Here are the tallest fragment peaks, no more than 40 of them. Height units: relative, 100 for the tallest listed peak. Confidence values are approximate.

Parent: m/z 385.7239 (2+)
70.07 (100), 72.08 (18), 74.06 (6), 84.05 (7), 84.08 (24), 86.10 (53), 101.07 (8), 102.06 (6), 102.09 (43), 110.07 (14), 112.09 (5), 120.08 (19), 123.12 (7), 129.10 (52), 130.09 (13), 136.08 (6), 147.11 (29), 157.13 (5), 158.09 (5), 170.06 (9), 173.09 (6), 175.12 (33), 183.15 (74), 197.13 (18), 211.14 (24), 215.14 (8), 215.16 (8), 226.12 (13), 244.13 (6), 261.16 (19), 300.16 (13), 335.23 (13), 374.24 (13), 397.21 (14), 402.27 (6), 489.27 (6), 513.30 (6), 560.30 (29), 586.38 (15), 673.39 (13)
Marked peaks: 70.07 P immonium | 84.08 K-NH3 immonium | 86.10 L/I immonium | 129.10 y1-H2O+ | 130.09 y1-NH3+ | 147.11 y1+ | 183.15 a2+ | 211.14 b2+ | 244.13 y2-NH3+ | 261.16 y2+ | 300.16 int. LAD | 374.24 y3+ | 397.21 b4+ | 489.27 y4+ | 560.30 y5+ | 673.39 y6+
Call: PLADLNK, probability 0.99
Monoisotopic mass: 769.4334 Da
Precursor mass error: -0.2 ppm
Bond coverage: 6 of 6
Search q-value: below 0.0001
Organism: Ectocarpus siliculosus
Precursor neutral mass: 769.433 Da

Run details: Species sampled: Ectocarpus siliculosus. Sample conditions: strain: Ec32; material: histones from isolated nuclei; extract: acid-extracted histones, SDS-PAGE gel band, protease digest. The peptides come from proteins digested with trypsin. Spectra from Q Exactive HF-X, fragmentation method HCD.